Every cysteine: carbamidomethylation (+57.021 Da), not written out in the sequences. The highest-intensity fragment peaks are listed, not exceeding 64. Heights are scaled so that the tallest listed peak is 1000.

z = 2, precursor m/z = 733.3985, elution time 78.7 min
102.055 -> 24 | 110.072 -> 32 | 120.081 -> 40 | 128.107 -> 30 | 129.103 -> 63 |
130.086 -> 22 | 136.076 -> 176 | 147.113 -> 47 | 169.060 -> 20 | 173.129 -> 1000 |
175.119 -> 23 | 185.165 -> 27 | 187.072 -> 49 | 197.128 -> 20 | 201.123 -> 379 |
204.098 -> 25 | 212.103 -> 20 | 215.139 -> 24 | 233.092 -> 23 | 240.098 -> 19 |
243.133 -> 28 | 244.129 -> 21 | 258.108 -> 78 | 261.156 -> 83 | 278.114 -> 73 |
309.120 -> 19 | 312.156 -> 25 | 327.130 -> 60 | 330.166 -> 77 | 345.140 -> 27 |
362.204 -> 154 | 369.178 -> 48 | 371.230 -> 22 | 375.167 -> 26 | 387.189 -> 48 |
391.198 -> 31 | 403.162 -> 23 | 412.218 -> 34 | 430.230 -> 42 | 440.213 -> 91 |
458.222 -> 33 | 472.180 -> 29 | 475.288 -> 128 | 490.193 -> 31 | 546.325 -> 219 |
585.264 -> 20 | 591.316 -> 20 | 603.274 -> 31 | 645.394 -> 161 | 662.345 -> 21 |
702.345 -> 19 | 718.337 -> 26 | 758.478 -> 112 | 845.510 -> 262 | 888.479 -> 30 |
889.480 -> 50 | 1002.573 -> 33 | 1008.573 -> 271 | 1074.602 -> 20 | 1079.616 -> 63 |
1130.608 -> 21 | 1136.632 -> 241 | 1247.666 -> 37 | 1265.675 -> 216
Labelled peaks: 147.11 (y1 +K); 261.16 (y2 +N); 362.20 (y3 +T); 475.29 (y4 +L); 546.33 (y5 +A); 645.39 (y6 +V); 758.48 (y7 +L); 845.51 (y8 +S); 1008.57 (y9 +Y); 1079.62 (y10 +A); 1136.63 (y11 +G); 1265.68 (y12 +E); 201.12 (b2 +SI); 330.17 (b3 +E); 387.19 (b4 +G); 458.22 (b5 +A); 129.10 (y1-H2O); 130.09 (y1-NH3); 244.13 (y2-NH3); 371.23 (y7-NH3++); 1247.67 (y12-H2O); 312.16 (b3-H2O); 369.18 (b4-H2O); 440.21 (b5-H2O); 603.27 (b6-H2O); 173.13 (a2); 430.23 (a5); 169.06 (EG-H2O internal); 187.07 (EG internal); 197.13 (LT-H2O internal); 215.14 (LT internal); 240.10 (EGA-H2O internal); 243.13 (IE internal); 258.11 (EGA internal); 102.06 (imm E); 136.08 (imm Y)
Top hit: SIEGAYSLVALTNK (prob. 99%)
Modifications: none; Chemical formula: C65H108N16O22; Precursor error: +0.0 ppm; Bonds covered: 12 of 13; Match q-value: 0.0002; Protein: Amidophosphoribosyltransferase (purF, A0A3G8M302); Residues: 183-196; Observed mass: 1464.782 Da

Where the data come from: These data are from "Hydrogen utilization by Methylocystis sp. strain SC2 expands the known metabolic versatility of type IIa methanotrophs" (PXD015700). The origin of the sample is Methylocystis hydrogenophila. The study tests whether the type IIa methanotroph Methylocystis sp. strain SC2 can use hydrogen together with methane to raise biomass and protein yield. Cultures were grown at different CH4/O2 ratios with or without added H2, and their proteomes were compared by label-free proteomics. Sample details: strain: SC2; material: cells. The protein sample was treated with trypsin for digestion. The experiment used Q Exactive as its mass spectrometer.